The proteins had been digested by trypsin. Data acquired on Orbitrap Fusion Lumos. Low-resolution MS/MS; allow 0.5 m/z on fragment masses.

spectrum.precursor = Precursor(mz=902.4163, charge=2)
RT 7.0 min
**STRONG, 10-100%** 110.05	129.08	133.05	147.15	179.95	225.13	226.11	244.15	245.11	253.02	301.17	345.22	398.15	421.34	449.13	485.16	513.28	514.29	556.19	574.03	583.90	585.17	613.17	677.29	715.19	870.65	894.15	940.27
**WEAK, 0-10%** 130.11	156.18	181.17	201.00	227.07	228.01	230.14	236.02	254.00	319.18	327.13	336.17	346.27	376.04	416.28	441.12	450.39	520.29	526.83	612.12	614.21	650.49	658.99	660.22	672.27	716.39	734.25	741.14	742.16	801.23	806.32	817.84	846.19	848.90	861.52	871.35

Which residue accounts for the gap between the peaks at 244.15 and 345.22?
It works out to 101.07, which fits threonine (T) (residue mass 101.05).

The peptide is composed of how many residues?
16 residues.

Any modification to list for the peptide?
Yes, the peptide is modified: oxidation on M2 and carbamidomethylation on C10.

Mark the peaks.
m/z 147.15: y1 +K
m/z 244.15: y2 +P
m/z 345.22: y3 +T
m/z 416.28: y4 +A
m/z 734.25: y7 +C[+57.0215]SA
m/z 846.19: y15^2
m/z 376.04: b3 +IM[+15.9949]D
m/z 513.28: b4 +H
m/z 129.08: y1-H2O
m/z 226.11: y2-H2O
m/z 327.13: y3-H2O
m/z 485.16: a4
m/z 110.05: imm(H)

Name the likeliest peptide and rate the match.
1. IM[+15.9949]DHVEESLC[+57.0215]SAATPK (confidence 99%)

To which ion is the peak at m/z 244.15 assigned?
m/z 244.15, ion y2, the last 2 residues (PK), charge 1+.

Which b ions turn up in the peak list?
b3 and b4.

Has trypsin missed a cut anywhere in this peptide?
None were missed.

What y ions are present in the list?
y1, y2, y3, y4, y7 and y15.